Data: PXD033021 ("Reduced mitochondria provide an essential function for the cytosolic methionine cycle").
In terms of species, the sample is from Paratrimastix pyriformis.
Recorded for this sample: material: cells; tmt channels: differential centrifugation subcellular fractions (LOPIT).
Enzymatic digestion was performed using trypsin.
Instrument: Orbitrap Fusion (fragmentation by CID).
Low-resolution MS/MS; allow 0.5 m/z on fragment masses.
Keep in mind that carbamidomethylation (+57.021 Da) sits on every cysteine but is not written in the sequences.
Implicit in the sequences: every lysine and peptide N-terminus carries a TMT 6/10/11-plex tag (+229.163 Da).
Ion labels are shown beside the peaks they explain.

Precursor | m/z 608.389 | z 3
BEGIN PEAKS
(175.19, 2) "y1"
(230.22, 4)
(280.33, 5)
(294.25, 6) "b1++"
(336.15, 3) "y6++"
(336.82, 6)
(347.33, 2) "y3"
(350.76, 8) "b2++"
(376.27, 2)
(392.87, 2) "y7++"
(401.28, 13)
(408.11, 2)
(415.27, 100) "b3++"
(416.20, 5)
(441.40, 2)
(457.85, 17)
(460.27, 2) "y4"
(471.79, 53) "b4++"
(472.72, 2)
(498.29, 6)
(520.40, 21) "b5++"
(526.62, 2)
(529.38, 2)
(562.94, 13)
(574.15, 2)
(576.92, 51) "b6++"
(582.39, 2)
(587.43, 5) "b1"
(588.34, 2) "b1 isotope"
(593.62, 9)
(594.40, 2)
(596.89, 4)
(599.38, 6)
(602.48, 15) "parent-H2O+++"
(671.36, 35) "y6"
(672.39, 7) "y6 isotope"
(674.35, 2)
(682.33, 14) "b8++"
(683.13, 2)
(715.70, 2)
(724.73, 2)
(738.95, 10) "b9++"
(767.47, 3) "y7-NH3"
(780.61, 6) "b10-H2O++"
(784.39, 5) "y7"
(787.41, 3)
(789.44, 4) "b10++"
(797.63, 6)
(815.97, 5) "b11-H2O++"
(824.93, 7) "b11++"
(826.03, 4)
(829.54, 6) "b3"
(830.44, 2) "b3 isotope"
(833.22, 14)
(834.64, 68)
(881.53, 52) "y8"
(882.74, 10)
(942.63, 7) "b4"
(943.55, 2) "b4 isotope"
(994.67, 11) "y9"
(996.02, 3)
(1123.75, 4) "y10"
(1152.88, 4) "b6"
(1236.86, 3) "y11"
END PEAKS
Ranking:
1. KIELPLPNLTAR	99%
Calculated monoisotopic mass: 1822.1446 Da
Cleavages seen: 10 of 11
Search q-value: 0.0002
Residues the ladder does not order: P7-N8